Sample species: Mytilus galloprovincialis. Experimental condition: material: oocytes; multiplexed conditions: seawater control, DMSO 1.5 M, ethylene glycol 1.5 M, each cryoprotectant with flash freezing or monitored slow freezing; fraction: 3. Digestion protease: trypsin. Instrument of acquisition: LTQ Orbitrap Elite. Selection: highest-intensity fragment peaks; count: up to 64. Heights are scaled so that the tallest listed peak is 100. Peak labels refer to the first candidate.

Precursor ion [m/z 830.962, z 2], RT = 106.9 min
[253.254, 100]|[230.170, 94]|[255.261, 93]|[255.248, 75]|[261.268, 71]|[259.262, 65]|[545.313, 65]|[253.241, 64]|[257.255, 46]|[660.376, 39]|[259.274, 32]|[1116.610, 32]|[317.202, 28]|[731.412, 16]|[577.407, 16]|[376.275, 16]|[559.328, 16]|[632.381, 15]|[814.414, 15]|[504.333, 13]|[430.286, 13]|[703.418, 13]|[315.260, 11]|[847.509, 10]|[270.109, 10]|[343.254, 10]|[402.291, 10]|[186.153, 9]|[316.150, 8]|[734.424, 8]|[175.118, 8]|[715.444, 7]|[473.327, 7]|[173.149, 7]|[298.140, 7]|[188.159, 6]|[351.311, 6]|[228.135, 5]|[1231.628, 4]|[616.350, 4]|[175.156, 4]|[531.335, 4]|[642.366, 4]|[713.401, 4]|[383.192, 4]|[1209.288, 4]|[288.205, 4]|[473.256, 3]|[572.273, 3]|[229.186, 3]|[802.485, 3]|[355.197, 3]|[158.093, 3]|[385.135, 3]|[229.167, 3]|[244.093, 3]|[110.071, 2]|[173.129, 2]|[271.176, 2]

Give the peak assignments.
y1 +K(+229.16) 376.275
y2 +Q 504.333
y4 +TE 734.424
y5 +L 847.509
y8 +PGD 1116.610
y9 +D 1231.628
b1 +(+229.16)-S 317.202
b2 +I 430.286
b3 +D 545.313
b4 +P 642.366
b6 +GD 814.414
y3-NH3 616.350
y6-NH3(2+) 473.256
a2 402.291
cleaved tag 230.170

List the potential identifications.
(+229.16)-SIDPGDLTEQK(+229.16) [99%]